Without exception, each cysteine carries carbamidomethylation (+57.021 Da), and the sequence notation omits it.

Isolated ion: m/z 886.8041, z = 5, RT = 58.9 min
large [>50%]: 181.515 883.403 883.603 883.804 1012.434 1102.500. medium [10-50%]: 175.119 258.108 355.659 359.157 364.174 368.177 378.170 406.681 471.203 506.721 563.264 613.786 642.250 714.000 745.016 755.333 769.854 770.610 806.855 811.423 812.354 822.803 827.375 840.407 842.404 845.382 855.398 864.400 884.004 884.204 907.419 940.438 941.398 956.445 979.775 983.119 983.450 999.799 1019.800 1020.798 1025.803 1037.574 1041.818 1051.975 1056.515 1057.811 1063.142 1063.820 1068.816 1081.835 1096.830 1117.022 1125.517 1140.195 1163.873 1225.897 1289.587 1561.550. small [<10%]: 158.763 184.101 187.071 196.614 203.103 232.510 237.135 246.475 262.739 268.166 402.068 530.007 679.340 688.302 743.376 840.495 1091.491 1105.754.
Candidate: HVMCNLGEALTEQEVEDMIKEADVNEDKM[Oxidation]VNYEEFVR (moderate); else HVMCNLGEALTEQEVEDM[Oxidation]IKEADVNEDKMVNYEEFVR (very weak)
Localization is not certain.
Taxon: Chlamydomonas reinhardtii
Measured neutral mass: 4428.984 Da
Ions assigned (first sequence): 883.80 is precursor-NH3^5+2i; 1012.43 is b(9); 883.60 is precursor-NH3^5+i; 1102.50 is y(27)^3; 883.40 is precursor-NH3^5; 983.45 is y(24)^3+i; 755.33 is b(6); 884.00 is precursor-NH3^5+3i; 1140.20 is y(28)^3; 941.40 is b(8); 471.20 is b(8)^2; 642.25 is b(5); 506.72 is b(9)^2; 1025.80 is y(25)^3; 1125.52 is b(10); 1068.82 is y(26)^3; 406.68 is b(7)^2; 956.45 is y(7); 812.35 is b(7); 563.26 is b(10)^2; 983.12 is y(24)^3; 378.17 is b(6)^2; 258.11 is int(EQ); 1163.87 is y(29)^3; 806.86 is b(14)^2; 368.18 is b(3); 613.79 is b(11)^2; 1051.98 is y(17)^2; 842.40 is y(6); 359.16 is int(TEQ); 1225.90 is y(31)^3; 175.12 is y(1); 1091.49 is b(19)-H2O^2; 187.07 is int(GE); 679.34 is y(5); 237.14 is b(2)

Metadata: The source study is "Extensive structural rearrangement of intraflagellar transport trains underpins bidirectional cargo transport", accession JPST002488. The sample under study is from Chlamydomonas reinhardtii. Proteolysis was carried out with trypsin. The instrument used was Orbitrap Eclipse.